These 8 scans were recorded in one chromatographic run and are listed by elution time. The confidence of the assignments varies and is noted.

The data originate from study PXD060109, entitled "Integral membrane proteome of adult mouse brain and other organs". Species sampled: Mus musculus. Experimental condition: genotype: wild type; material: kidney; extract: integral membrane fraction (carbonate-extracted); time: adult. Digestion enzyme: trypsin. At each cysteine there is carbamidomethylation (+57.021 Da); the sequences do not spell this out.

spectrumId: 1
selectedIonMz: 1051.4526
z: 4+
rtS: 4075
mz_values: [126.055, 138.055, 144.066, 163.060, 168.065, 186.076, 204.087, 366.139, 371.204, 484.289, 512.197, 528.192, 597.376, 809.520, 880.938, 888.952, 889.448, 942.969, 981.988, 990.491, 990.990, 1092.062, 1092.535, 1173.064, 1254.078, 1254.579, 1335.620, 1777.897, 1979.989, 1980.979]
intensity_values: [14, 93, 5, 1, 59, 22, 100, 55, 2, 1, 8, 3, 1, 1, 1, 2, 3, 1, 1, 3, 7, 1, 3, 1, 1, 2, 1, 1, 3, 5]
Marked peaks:
371.20 → y3 +HSK
484.29 → y4 +I
597.38 → y5 +I
809.52 → y7 +VI
138.06 → HexNAc fragment oxonium
144.07 → HexNAc fragment oxonium
168.07 → HexNAc-2H2O oxonium
186.08 → HexNAc-H2O oxonium
204.09 → HexNAc oxonium
366.14 → HexHexNAc oxonium
512.20 → HexHexNAcFuc oxonium
528.19 → Hex2HexNAc oxonium
888.95 → Y0²⁺
990.49 → Y1²⁺
1173.06 → Y3²⁺
1254.08 → Y4²⁺
1979.99 → Y1
889.45 → Y0²⁺ isotope
990.99 → Y1²⁺ isotope
1254.58 → Y4²⁺ isotope
1980.98 → Y1 isotope
First choice: FTCNQTTDVIIIHSK, glycosylated (about 2426 Da of glycan, composition uncertain), fairly high

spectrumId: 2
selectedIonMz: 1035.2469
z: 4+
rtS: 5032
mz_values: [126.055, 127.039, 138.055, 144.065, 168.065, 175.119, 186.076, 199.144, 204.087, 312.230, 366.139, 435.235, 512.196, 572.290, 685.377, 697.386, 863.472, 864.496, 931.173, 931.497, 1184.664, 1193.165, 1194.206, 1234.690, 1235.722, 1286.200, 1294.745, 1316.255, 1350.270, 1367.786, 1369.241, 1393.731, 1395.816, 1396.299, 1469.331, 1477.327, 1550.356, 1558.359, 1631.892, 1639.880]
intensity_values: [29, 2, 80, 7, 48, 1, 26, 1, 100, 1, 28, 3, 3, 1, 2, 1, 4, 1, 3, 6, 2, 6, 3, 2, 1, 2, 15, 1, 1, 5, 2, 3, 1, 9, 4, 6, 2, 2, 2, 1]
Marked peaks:
175.12 → y1 +R
435.24 → y3 +PY
572.29 → y4 +H
685.38 → y5 +L
1393.73 → y11
199.14 → b2 +VV
312.23 → b3 +L
864.50 → b8
138.06 → HexNAc fragment oxonium
144.07 → HexNAc fragment oxonium
168.07 → HexNAc-2H2O oxonium
186.08 → HexNAc-H2O oxonium
204.09 → HexNAc oxonium
366.14 → HexHexNAc oxonium
512.20 → HexHexNAcFuc oxonium
863.47 → Y1³⁺
931.17 → Y2³⁺
1193.17 → Y0²⁺
First choice: VVLVNTTHKPFDIHVLHPYR, glycosylated (about 1753 Da of glycan, composition uncertain), fairly high

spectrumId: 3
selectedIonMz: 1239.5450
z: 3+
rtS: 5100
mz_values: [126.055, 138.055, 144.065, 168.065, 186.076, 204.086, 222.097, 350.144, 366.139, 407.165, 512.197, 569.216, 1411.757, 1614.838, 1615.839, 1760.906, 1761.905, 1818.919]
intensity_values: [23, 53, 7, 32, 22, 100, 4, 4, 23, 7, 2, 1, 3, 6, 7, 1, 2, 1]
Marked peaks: -
First choice: not identified

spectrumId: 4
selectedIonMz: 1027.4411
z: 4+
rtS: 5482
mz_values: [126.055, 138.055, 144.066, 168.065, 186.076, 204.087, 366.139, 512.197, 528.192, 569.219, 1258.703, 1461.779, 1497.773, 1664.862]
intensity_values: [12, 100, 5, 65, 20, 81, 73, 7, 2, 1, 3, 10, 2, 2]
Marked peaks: -
First choice: not identified

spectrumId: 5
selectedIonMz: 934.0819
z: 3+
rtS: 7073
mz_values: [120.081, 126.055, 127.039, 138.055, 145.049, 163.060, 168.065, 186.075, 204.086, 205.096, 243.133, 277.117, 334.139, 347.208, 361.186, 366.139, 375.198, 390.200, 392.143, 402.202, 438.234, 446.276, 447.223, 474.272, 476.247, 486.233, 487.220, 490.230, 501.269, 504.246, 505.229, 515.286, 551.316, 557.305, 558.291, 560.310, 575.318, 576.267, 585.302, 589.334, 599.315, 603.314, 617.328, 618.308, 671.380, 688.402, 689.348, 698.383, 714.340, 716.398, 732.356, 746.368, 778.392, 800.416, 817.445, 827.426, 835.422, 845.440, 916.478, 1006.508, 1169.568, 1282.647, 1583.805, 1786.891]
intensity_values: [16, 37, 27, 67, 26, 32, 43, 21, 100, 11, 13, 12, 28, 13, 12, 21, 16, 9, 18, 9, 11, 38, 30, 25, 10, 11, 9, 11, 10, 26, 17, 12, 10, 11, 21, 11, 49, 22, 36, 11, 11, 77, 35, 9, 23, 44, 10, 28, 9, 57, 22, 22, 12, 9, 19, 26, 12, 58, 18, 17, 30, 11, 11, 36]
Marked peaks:
603.31 → y5
716.40 → y6 +L
392.14 → b3 +EDF
505.23 → b4 +L
618.31 → b5 +I
585.30 → y5-H2O
698.38 → y6-H2O
487.22 → b4-H2O
138.06 → HexNAc fragment oxonium
168.07 → HexNAc-2H2O oxonium
186.08 → HexNAc-H2O oxonium
204.09 → HexNAc oxonium
366.14 → HexHexNAc oxonium
1583.81 → Y0
1786.89 → Y1
120.08 → immonium F
First choice: EDFLIYSLN(+1216.42)NSLR, fairly high
Modified residues: an N-glycan of composition HexNAc2Hex5 on N9
Protein: Low-density lipoprotein receptor-related protein 2 (Lrp2, A2ARV4)
Position in protein: 2388-2400

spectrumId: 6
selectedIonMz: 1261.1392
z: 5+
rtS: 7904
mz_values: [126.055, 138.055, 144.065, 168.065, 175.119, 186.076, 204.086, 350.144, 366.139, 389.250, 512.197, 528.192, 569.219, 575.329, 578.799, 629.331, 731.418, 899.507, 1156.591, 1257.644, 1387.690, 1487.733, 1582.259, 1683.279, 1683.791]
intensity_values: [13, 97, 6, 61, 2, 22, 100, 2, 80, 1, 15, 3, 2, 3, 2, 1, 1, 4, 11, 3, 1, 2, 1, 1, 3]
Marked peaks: -
First choice: no reliable match

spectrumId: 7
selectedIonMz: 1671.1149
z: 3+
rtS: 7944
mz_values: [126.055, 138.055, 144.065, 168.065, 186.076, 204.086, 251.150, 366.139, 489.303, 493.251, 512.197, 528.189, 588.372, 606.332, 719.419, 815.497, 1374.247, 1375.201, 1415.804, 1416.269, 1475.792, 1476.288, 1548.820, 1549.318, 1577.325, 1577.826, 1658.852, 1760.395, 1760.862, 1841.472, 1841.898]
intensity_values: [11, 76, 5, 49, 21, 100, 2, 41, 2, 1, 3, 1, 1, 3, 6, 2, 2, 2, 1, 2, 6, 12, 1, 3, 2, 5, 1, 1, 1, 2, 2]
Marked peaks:
489.30 → y5
588.37 → y6 +V
815.50 → y8 +QV
251.15 → b2 +LH
493.25 → b4 +NQ
606.33 → b5 +L
719.42 → b6 +L
138.06 → HexNAc fragment oxonium
144.07 → HexNAc fragment oxonium
168.07 → HexNAc-2H2O oxonium
186.08 → HexNAc-H2O oxonium
204.09 → HexNAc oxonium
366.14 → HexHexNAc oxonium
512.20 → HexHexNAcFuc oxonium
528.19 → Hex2HexNAc oxonium
1374.25 → Y0²⁺
1475.79 → Y1²⁺
1548.82 → Y1+Fuc²⁺
1577.33 → Y2²⁺
1476.29 → Y1²⁺ isotope
1549.32 → Y1+Fuc²⁺ isotope
1577.83 → Y2²⁺ isotope
First choice: LHNQLLPNTTTVEKDIDQVVTAGLK plus an N-glycan near 2264 Da; its composition is open, fairly high

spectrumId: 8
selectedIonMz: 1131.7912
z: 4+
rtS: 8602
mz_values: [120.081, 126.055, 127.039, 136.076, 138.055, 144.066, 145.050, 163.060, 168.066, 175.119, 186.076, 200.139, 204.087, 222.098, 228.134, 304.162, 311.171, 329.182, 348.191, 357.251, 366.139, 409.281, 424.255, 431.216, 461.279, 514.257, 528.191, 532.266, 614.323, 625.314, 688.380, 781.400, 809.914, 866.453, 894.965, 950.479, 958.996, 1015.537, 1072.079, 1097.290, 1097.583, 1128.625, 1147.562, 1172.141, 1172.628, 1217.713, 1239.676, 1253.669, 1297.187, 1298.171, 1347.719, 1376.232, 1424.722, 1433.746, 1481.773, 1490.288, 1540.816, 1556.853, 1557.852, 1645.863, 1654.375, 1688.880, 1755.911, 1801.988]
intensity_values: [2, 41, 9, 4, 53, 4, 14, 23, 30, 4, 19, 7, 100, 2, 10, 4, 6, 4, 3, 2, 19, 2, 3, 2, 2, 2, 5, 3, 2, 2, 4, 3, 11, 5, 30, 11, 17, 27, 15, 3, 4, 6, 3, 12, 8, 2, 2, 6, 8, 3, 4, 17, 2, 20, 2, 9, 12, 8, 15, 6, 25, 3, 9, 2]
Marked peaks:
175.12 → y1 +R
304.16 → y2 +E
532.27 → y4 +VE
688.38 → y5 +R
950.48 → y7 +FD
625.31 → y10²⁺ +ALD
781.40 → y13²⁺ +NVV
809.91 → y14²⁺ +G
866.45 → y15²⁺ +L
894.97 → y16²⁺ +G
959.00 → y17²⁺ +Q
1015.54 → y18²⁺ +L
1072.08 → y19²⁺ +I
1128.63 → y20²⁺ +L
1172.14 → y21²⁺ +S
1253.67 → y22²⁺ +Y
1297.19 → y23²⁺ +S
1347.72 → y24²⁺ +T
1376.23 → y25²⁺ +G
1433.75 → y26²⁺ +D
1490.29 → y27²⁺ +I
1540.82 → y28²⁺ +T
228.13 → b2 +NL
329.18 → b3 +T
614.32 → b6 +IDG
514.26 → y4-H2O
1424.72 → y26-H2O²⁺
1481.77 → y27-NH3²⁺
311.17 → b3-H2O
424.26 → b4-H2O
1147.56 → b11-H2O
200.14 → a2
138.06 → HexNAc fragment oxonium
144.07 → HexNAc fragment oxonium
168.07 → HexNAc-2H2O oxonium
186.08 → HexNAc-H2O oxonium
204.09 → HexNAc oxonium
366.14 → HexHexNAc oxonium
528.19 → Hex2HexNAc oxonium
1654.38 → Y0²⁺
1755.91 → Y1²⁺
120.08 → immonium F
136.08 → immonium Y
First choice: N(+1216.42)LTIDGTSYSLILQGLGNVVALDFDRVEER, fairly high
Modified residues: an N-glycan of composition HexNAc2Hex5 on N1
Protein: Low-density lipoprotein receptor-related protein 2 (Lrp2, A2ARV4)
Position in protein: 3213-3242